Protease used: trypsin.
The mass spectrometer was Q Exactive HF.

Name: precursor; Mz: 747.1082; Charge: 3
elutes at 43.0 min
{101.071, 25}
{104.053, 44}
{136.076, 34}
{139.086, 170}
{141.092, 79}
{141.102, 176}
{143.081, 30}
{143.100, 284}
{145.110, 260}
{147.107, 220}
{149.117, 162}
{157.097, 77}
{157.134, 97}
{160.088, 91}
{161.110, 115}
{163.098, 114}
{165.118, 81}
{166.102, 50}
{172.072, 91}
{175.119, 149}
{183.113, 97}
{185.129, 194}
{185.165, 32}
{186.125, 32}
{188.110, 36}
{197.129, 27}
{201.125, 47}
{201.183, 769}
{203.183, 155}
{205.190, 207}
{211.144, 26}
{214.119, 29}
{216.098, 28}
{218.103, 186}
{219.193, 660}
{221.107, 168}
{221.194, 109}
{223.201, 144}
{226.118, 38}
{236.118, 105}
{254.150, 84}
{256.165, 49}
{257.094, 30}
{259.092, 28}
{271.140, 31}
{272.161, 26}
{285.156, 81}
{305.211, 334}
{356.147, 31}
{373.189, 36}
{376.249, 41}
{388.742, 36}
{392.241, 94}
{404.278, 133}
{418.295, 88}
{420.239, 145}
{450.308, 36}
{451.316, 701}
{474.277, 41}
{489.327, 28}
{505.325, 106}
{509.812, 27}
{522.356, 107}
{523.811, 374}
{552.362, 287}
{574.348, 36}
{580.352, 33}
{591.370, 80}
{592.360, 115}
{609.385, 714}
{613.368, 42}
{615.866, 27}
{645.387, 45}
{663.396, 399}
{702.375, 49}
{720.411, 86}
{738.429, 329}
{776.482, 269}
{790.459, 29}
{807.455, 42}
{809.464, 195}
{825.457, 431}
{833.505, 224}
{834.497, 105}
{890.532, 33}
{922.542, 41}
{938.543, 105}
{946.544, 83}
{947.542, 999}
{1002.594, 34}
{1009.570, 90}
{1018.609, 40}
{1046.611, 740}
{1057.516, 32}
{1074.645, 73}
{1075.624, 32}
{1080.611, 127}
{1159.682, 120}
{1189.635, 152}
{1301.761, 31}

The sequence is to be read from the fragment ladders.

The neutral mass is 2238.303 Da for the 3+ precursor at m/z 747.1082.

y series | from C-terminus | start H2O + H+ (19.018):
y1 451.316: +432.298 = K(+304.21)
y2 552.362: +101.046 = T
y3 609.385: +57.023 = G
y4 738.429: +129.044 = E
y5 825.457: +87.028 = S
y6 938.543: +113.086 = L/I
y7 1009.570: +71.027 = A
y8 1080.611: +71.041 = A
Subtract the last y ion from the whole peptide (MH+): 1158.70 = a stretch that the mass alone does not identify

b series | from N-terminus | start H+ (1.007):
b1 392.241: +391.234 = S with the terminal +304.21
b2 505.325: +113.084 = L/I
b3 592.360: +87.035 = S
b4 663.396: +71.036 = A
b5 776.482: +113.086 = L/I
b6 833.505: +57.023 = G
b7 947.542: +114.037 = N
b8 1046.611: +99.069 = V
b9 1159.682: +113.071 = L/I
b11 1301.761: +142.079 = tentatively A + A

The peptide comes out as [+304.2054]-SLSALGNVIAALSEGTK[+304.2054], calculated mass 2238.304 Da. The masses do not tell L from I, so that choice is not read from the ladders.

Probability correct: 0.99
Explained peaks: 143.08 [internal AA], 157.13 [internal AL-28], 172.07 [internal GN], 185.13 [internal AL], 186.13 [internal NV-28], 214.12 [internal NV], 254.15 [internal LSA-18], 256.17 [internal IAA], 271.14 [internal GNV], 272.16 [internal LSA], 285.16 [internal LGN], 305.21 [cleaved tag], 392.24 [b_1], 451.32 [y_1], 505.33 [b_2], 552.36 [y_2], 574.35 [b_3-18], 591.37 [y_3-18], 592.36 [b_3], 609.39 [y_3], 645.39 [b_4-18], 663.40 [b_4], 720.41 [y_4-18], 738.43 [y_4], 776.48 [b_5], 807.46 [y_5-18], 825.46 [y_5], 833.51 [b_6], 938.54 [y_6], 947.54 [b_7], 1009.57 [y_7], 1018.61 [a_8], 1046.61 [b_8], 1080.61 [y_8], 1159.68 [b_9], 1301.76 [b_11]